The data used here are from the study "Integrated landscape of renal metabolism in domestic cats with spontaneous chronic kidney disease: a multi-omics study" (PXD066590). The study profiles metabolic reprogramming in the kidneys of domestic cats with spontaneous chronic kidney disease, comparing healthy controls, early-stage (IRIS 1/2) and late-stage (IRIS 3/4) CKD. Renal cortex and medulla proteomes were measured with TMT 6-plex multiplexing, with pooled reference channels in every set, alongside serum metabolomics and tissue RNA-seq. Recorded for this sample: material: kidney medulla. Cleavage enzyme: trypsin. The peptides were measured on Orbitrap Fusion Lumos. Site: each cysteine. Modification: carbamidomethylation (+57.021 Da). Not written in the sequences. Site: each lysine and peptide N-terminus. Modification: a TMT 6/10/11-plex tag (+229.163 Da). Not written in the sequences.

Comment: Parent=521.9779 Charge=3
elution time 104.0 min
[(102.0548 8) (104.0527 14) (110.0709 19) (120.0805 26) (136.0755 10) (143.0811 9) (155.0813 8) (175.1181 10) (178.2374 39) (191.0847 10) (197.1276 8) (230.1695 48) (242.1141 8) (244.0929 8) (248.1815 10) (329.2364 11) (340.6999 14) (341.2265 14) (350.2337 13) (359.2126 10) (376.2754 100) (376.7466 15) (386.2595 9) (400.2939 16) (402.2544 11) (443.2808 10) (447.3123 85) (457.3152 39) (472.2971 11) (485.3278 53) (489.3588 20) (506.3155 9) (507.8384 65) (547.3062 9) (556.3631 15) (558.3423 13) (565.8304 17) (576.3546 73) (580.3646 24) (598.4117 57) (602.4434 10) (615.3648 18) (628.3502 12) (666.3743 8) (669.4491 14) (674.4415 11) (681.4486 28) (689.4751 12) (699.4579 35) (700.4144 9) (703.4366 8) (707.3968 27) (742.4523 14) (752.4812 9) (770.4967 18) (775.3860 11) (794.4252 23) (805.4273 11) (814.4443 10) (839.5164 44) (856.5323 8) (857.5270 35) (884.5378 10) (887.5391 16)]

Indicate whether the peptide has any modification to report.
Nope.

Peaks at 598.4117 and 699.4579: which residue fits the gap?
The match is threonine (T): gap 101.0462, residue mass 101.0477.

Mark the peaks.
- y1, 376.2754
- y2, 447.3123
- y3, 576.3546
- y4, 707.3968
- y5, 794.4252
- b1, 329.2364
- b2, 386.2595
- b3, 485.3278
- b4, 598.4117
- b5, 699.4579
- b6, 770.4967
- b7, 857.5270
- y3-H2O, 558.3423
- b5-H2O, 681.4486
- b6-H2O, 752.4812
- b7-H2O, 839.5164
- immonium E, 102.0548
- immonium M, 104.0527
- cleaved tag, 230.1695

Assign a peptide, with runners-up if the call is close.
VGVLTASMEAK
ID confidence: 99%

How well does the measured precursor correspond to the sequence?
The expected m/z is 521.9775, making the error +0.7 ppm.

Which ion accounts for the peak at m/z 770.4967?
The signal at m/z 770.4967 is annotated b6: the first 6 residues (VGVLTA), charge 1+.

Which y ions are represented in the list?
y1, y2, y3, y4 and y5.

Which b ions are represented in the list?
b1, b2, b3, b4, b5, b6 and b7.